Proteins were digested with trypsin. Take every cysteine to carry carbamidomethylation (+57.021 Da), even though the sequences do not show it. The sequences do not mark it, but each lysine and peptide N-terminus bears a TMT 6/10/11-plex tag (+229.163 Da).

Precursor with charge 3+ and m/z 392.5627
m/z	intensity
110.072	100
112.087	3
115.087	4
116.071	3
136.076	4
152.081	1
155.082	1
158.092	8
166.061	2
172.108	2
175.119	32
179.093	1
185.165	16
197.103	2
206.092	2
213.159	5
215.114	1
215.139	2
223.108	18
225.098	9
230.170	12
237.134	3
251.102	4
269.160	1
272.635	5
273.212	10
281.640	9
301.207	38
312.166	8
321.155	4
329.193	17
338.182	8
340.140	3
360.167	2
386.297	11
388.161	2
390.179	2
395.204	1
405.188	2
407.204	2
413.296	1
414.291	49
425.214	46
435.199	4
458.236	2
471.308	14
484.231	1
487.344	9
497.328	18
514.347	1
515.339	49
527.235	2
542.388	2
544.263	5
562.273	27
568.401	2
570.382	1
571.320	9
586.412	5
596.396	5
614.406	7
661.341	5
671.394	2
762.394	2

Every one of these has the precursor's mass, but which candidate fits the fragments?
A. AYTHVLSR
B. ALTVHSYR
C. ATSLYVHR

B fits best. Matches among the b and y ions: 2 for A, 11 for B and 2 for C.

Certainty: 99%
Ions assigned:
110.072  imm. H
112.087  imm. R-NH3
136.076  imm. Y
158.092  y(1)-NH3
175.119  y(1)
197.103  HS-CO internal
215.139  LT internal
223.108  SY-CO internal
225.098  HS internal
230.170  whole tag
237.134  VH internal
251.102  SY internal
272.635  y(4)-H2O^2+
273.212  a(1)
281.640  y(4)^2+
301.207  b(1)
321.155  y(2)-NH3
338.182  y(2)
386.297  a(2)
388.161  HSY internal
407.204  y(3)-H2O
414.291  b(2)
425.214  y(3)
487.344  a(3)
497.328  b(3)-H2O
515.339  b(3)
544.263  y(4)-H2O
562.273  y(4)
586.412  a(4)
596.396  b(4)-H2O
614.406  b(4)
661.341  y(5)
762.394  y(6)